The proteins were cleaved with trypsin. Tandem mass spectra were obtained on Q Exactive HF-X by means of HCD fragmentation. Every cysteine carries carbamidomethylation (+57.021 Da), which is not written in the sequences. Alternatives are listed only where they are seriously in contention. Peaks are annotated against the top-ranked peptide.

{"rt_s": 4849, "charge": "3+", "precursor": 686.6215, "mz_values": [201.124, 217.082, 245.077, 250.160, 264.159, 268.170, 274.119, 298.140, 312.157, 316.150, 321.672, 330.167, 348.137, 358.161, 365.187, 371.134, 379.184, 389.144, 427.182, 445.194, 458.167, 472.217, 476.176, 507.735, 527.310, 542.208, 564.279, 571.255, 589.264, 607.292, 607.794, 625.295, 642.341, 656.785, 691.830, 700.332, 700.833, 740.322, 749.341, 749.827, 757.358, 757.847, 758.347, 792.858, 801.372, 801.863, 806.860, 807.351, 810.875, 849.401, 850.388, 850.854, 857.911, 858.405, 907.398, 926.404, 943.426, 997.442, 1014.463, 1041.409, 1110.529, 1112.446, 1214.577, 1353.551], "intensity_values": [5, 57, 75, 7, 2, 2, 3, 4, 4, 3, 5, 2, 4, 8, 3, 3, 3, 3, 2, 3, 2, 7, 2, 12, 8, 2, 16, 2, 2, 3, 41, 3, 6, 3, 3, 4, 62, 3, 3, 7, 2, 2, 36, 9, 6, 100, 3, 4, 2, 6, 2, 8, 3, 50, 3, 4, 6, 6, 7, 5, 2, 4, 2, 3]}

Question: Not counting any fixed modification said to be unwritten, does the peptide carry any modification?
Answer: Yes, it bears a heavy SILAC label on R14, phosphorylation on S16 and a heavy SILAC label on R17.

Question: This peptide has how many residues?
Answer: A total of 17 residues.

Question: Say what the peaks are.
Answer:
201.124: internal-LS
217.082: a2
245.077: b2
250.160: y2-H3PO4
264.159: y4-H3PO4++
274.119: internal-WS
298.140: internal-LSD-H2O
316.150: internal-LSD
321.672: y5-H3PO4++
330.167: a3
348.137: y2
358.161: b3
365.187: y3-H3PO4
371.134: internal-SDW-H2O
379.184: y6-H3PO4++
389.144: internal-SDW
427.182: b4-H2O
445.194: b4
472.217: y8-H3PO4++
476.176: internal-SDWS
507.735: y9-H3PO4++
527.310: y4-H3PO4
542.208: b5-H2O
564.279: y10-H3PO4++
607.794: y11-H3PO4++
625.295: y4
642.341: y5-H3PO4
656.785: y11++
700.833: y12-H3PO4++
740.322: y5
749.827: y12++
757.358: y6-H3PO4
758.347: y13-H3PO4++
801.863: y14-H3PO4++
807.351: y13++
850.854: y14++
858.405: y15-H3PO4++
907.398: y15++
943.426: y8-H3PO4
1014.463: y9-H3PO4
1041.409: y8
1112.446: y9
1214.577: y11-H3PO4

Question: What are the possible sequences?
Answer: DELSDWSLAGEDDR(+6.02)DS(+79.97)R(+6.02)
Estimated confidence: 0.99
Other contenders: none

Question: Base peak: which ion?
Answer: m/z 801.863 is due to y14-H3PO4++, that is, the last 14 residues (SDWSLAGEDDRDSR), charge 2+ after loss of phosphoric acid.

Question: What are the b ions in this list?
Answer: b2, b3 and b4.

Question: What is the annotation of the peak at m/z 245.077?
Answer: Peak at m/z 245.077, assigned b2: the first 2 residues (DE), charge 1+.